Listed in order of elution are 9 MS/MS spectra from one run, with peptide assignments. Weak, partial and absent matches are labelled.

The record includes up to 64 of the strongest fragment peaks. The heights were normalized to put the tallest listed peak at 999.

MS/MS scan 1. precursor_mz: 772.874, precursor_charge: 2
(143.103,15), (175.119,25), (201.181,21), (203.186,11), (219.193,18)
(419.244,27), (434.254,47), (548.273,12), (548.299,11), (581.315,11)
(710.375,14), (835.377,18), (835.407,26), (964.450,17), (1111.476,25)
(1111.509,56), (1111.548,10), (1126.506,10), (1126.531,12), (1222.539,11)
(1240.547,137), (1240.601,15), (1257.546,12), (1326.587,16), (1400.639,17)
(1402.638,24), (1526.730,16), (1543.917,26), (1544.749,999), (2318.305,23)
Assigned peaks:
175.119  y1
419.244  y3
434.254  b1
581.315  b2
710.375  b3
835.407  y7
964.450  y8
1111.509  y9
1126.531  b7
1257.546  b8
1544.749  parent
Sequence: (itraq8)-EFEGTEEMIR
How sure: 90%
PTMs: an iTRAQ 8-plex tag on the N-terminus
Share of listed intensity explained: 74%

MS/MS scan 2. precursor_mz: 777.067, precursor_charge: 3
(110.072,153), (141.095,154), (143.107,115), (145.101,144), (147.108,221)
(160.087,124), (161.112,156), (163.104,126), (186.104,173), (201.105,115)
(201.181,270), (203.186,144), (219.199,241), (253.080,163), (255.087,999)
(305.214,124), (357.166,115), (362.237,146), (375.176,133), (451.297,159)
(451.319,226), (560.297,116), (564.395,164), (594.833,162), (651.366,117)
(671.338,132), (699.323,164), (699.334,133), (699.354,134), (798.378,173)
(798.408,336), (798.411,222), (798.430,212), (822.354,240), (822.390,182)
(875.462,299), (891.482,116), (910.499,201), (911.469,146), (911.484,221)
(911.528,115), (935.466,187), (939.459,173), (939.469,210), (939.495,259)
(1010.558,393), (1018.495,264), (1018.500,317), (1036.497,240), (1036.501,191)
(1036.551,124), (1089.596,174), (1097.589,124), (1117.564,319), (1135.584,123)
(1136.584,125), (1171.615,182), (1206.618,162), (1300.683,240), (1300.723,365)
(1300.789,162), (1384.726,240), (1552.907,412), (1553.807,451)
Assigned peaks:
305.214  tag ion
451.319  y1
822.390  b5
935.466  b6
939.469  y5
1018.500  b7-18
1036.501  b7
1117.564  b8-18
1135.584  b8
1136.584  b8+i
1206.618  b9
Sequence: (itraq8)-ESDADITVAALPM(ox)DEK(itraq8)
How sure: 90%
PTMs: an iTRAQ 8-plex tag on the N-terminus, oxidation on M13 and an iTRAQ 8-plex tag on K16
Share of listed intensity explained: 16%

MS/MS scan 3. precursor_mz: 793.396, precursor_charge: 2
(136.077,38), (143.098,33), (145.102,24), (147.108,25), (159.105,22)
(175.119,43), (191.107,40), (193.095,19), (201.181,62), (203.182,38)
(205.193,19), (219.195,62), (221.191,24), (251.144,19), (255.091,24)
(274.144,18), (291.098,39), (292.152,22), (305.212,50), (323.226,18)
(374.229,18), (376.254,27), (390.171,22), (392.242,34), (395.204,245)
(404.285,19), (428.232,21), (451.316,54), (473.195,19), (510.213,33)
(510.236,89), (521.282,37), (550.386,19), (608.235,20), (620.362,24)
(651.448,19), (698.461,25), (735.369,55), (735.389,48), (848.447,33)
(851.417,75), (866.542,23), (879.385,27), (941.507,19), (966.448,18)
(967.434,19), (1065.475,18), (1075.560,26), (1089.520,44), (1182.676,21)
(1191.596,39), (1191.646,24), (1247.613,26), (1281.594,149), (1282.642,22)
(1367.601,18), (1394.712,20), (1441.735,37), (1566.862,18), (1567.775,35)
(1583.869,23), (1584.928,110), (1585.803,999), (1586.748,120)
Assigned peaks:
136.077  imm(Y)
175.119  y1
305.212  tag ion
392.242  b1
395.204  y3
510.236  y4
521.282  b2
608.235  y5-17
620.362  b3
735.389  b4
851.417  y7
966.448  y8
1191.596  b8
1585.803  parent
Sequence: (itraq8)-SEVDLLDDGYR
How sure: 50%
Other candidates: (itraq8)-SEVDILDDGYR (50%)

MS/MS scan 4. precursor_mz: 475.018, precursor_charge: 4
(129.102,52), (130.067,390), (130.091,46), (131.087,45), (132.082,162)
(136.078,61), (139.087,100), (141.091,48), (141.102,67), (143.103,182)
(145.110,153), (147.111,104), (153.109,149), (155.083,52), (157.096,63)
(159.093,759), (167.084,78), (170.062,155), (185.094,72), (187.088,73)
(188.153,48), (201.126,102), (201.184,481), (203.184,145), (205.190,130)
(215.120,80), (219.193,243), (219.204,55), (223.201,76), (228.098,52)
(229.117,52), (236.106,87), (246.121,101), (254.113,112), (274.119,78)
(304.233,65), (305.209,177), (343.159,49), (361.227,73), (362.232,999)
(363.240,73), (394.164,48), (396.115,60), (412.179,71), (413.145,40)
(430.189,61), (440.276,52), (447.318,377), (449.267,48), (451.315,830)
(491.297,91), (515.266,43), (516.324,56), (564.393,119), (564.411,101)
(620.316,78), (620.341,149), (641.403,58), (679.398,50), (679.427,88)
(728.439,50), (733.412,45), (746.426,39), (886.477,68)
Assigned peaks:
159.093  imm(W)
305.209  tag ion
343.159  internal PSSA
362.232  b1
430.189  internal PSSAS
447.318  a2
451.315  y1
564.393  y2
641.403  b4-18
679.427  y3
746.426  b5
886.477  b7-18
Sequence: (itraq8)-GLPSSASWQDLK(itraq8)
How sure: 90%
PTMs: an iTRAQ 8-plex tag on the N-terminus and an iTRAQ 8-plex tag on K12
Share of listed intensity explained: 42%

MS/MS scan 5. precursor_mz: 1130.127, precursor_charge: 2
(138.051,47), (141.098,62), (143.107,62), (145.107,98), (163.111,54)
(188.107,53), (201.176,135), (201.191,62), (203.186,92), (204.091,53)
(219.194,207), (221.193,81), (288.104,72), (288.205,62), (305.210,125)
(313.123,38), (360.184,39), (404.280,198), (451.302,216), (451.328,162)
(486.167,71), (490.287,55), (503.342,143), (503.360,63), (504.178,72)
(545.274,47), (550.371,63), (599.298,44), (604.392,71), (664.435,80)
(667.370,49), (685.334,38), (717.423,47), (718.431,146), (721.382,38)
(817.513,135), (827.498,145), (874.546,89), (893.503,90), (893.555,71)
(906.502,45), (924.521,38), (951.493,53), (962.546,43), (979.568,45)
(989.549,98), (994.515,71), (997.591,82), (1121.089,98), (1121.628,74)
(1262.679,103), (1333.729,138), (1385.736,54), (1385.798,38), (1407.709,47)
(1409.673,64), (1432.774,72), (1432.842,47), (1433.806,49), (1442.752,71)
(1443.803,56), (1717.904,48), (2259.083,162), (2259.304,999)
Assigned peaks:
305.210  tag ion
404.280  b1
503.342  b2
604.392  b3
664.435  y3
718.431  b4
817.513  b5
827.498  y4
874.546  b6
997.591  y6
1121.628  parent-17(2+)
1262.679  b10
1333.729  b11
1385.736  y10
1432.774  b12
1442.752  y11
Sequence: (itraq8)-VVTNVGSSVDAVYNVK(itraq8)
How sure: 99%
PTMs: an iTRAQ 8-plex tag on the N-terminus and an iTRAQ 8-plex tag on K16
Share of listed intensity explained: 28%
Protein's organism: Arachis hypogaea

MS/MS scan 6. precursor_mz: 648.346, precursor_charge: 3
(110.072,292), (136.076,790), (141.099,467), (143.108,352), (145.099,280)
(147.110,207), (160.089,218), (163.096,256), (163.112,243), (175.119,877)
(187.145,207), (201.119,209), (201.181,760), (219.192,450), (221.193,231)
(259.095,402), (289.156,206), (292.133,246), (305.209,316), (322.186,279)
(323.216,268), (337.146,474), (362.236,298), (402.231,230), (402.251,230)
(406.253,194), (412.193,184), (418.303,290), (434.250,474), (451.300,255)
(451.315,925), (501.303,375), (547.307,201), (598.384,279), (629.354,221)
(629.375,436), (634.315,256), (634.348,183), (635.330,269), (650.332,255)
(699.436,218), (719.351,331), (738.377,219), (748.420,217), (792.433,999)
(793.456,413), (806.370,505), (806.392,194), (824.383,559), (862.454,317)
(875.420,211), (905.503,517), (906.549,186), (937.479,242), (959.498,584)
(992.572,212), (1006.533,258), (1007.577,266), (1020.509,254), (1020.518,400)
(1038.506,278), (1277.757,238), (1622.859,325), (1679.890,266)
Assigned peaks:
136.076  imm(Y)
175.119  y1
289.156  y2
305.209  tag ion
402.251  y3
406.253  a1
434.250  b1
629.375  y5
650.332  b3
719.351  b4-18
792.433  y6
806.392  b5-18
824.383  b5
905.503  y7
937.479  b6
1020.518  b7-18
1038.506  b7
Sequence: (itraq8)-ESESSITLYQVLNR
How sure: 99%
PTMs: an iTRAQ 8-plex tag on the N-terminus
Share of listed intensity explained: 33%

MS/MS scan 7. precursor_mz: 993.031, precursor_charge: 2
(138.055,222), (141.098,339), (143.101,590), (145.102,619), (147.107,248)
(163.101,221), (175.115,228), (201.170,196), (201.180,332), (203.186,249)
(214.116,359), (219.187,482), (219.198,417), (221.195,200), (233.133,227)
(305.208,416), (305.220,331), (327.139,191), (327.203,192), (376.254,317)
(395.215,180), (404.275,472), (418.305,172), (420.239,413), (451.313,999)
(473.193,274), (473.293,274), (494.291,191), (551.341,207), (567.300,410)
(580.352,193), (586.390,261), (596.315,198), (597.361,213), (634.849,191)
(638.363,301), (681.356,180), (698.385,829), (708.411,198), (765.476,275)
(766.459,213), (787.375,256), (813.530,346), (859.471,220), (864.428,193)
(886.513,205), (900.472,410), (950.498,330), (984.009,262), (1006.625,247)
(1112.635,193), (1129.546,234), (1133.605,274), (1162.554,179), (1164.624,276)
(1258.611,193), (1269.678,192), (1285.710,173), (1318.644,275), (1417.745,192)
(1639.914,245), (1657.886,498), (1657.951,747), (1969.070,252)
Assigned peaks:
305.208  tag ion
404.275  b1
451.313  y1
551.341  b2
597.361  y2-17
638.363  b3
1258.611  b8
Sequence: (itraq8)-VFSTFNEELYK(itraq8)
How sure: 90%
PTMs: an iTRAQ 8-plex tag on the N-terminus and an iTRAQ 8-plex tag on K11
Share of listed intensity explained: 14%

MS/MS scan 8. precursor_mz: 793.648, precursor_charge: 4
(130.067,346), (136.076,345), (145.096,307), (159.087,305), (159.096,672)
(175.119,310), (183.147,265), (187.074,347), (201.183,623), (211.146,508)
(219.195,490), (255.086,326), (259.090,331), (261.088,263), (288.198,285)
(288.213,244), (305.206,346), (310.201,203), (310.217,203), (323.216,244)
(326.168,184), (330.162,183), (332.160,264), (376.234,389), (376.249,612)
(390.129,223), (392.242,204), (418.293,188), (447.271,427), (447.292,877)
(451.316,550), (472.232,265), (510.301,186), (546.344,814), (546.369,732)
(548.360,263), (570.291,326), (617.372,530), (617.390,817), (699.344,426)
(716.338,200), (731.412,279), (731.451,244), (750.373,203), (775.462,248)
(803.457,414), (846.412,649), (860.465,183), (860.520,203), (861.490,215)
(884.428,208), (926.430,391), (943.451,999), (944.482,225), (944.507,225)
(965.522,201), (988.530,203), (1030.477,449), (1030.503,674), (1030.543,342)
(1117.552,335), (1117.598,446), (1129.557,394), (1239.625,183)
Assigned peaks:
175.119  y1
288.198  y2
376.249  b1
390.129  internal MEE
447.292  b2
472.232  y8(2+)
570.291  internal PLVME
617.390  b4
803.457  b5
846.412  y7
926.430  y8-17
943.451  y8
1030.503  y9
1117.598  b9
1129.557  y10
1239.625  y11-18
Sequence: (itraq8)-AAVAWGAGEPLVMEEVQVSPPNSMEIR
How sure: 90%
PTMs: an iTRAQ 8-plex tag on the N-terminus
Share of listed intensity explained: 33%
Protein's organism: Arachis hypogaea

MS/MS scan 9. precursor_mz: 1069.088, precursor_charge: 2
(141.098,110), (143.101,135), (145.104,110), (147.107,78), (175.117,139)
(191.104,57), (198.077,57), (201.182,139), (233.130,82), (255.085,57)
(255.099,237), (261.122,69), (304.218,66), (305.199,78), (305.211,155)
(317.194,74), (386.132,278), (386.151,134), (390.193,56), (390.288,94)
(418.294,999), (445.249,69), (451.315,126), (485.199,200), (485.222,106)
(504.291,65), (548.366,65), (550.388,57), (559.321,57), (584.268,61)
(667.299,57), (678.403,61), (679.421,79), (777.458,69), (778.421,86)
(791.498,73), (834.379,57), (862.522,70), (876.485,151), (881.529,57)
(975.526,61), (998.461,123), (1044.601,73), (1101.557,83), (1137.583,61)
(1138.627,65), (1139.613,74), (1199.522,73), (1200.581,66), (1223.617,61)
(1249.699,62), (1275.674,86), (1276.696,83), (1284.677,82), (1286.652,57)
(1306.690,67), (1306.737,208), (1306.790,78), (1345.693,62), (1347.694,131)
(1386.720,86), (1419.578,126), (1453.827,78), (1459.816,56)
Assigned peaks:
175.117  y1
305.211  tag ion
317.194  y3
418.294  b1
559.321  y5
678.403  b3
791.498  b4
862.522  b5
1044.601  y10
1275.674  y13
1459.816  y15
Sequence: (itraq8)-LPYLASSGPGFALLEAAR
How sure: 90%
PTMs: an iTRAQ 8-plex tag on the N-terminus
Share of listed intensity explained: 27%

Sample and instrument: Sample origin: Arachis hypogaea. Recorded for this sample: run type: fraction series; material: shell; extract: high-pH reversed-phase peptide fraction; itraq channels: mixed treatment conditions. Cleavage enzyme: trypsin. The experiment used TripleTOF 5600 as its mass spectrometer.